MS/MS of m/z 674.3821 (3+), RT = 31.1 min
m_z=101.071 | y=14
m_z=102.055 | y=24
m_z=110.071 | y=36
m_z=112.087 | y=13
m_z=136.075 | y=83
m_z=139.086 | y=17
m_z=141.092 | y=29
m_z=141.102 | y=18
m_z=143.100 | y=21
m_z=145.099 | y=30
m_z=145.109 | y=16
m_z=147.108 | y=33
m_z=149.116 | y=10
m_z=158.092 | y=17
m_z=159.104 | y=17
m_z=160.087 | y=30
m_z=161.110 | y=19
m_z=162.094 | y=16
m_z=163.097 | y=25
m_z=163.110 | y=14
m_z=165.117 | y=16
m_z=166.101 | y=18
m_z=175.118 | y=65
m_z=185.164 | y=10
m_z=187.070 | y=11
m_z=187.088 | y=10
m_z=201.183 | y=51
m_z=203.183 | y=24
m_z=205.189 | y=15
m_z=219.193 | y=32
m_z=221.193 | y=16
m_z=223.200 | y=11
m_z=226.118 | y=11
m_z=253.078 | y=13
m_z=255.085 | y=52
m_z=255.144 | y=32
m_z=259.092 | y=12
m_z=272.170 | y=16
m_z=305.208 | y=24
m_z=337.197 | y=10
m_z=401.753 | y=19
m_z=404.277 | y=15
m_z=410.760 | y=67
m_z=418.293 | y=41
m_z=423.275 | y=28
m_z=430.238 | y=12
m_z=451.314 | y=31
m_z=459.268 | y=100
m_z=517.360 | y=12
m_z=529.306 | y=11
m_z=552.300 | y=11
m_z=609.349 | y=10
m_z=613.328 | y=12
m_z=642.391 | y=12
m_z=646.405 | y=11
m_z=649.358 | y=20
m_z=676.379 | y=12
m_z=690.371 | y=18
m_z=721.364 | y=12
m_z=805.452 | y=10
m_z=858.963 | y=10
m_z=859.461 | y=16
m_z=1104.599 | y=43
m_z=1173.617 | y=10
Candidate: [iTRAQ8plex]-IVERN[Deamidated]GELYLVGTPR
Certainty: secure, 99%
Other contenders: none
Theoretical neutral mass: 2020.1260 Da | Explained intensity: 39% | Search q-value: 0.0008 | Protein's organism: Microcystis aeruginosa | Residues the ladder does not order: G6-E7, G12-T13
Peak labels: 102.055: immonium E, 112.087: immonium R-NH3, 136.075: immonium Y, 158.092: y1-NH3, 175.118: y1, 255.144: y2-NH3, 272.170: y2, 305.208: cleaved tag, 401.753: b4 2+, 418.293: b1, 430.238: y4, 459.268: b5 2+, 517.360: b2, 529.306: y5, 552.300: b7 2+, 642.391: y6, 646.405: b3, 690.371: b9 2+, 805.452: y7, 1104.599: y10

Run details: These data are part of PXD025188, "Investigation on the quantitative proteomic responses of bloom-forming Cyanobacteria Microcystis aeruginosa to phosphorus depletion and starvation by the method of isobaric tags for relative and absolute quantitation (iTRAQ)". This sample is of Microcystis aeruginosa origin. Cells ground in liquid nitrogen, TCA/acetone precipitation, SDT lysis, FASP trypsin digestion, 8-plex iTRAQ labelling, pooled, SCX fractionation into 15 fractions, C18 nanoLC-MS/MS (60 min) on Q Exactive, positive mode, top-10 HCD. Protease for the digest: trypsin. Instrument = Q Exactive HF; fragmentation = HCD.